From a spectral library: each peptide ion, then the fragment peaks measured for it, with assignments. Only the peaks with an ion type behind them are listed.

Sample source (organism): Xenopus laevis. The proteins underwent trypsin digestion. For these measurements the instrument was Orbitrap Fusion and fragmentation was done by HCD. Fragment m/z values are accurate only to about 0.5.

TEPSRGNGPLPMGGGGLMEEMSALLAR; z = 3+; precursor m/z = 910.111
203.1 : 240 = a2+,
229.1 : 269 = y2-NH3+,
231.1 : 305 = b2+,
246.2 : 220 = y2+,
341.2 : 226 = y3-H2O+,
415.0 : 204 = b4+,
553.3 : 193 = b5-H2O+,
630.3 : 260 = y6+,
761.4 : 430 = y7+,
762.3 : 264 = y7+ iso1,
860.6 : 1000 = y17++,
890.4 : 432 = y8+,
981.5 : 487 = a10+,
991.4 : 252 = b10-H2O+,
1009.5 : 926 = b10+,
1010.3 : 540 = b10+ iso1,
1019.5 : 643 = y9+,
1020.5 : 350 = y9+ iso1,
1150.7 : 823 = y10+,
1263.7 : 258 = y11+,
1377.8 : 188 = y13+,
1491.6 : 275 = y15+
Est. probability: 99%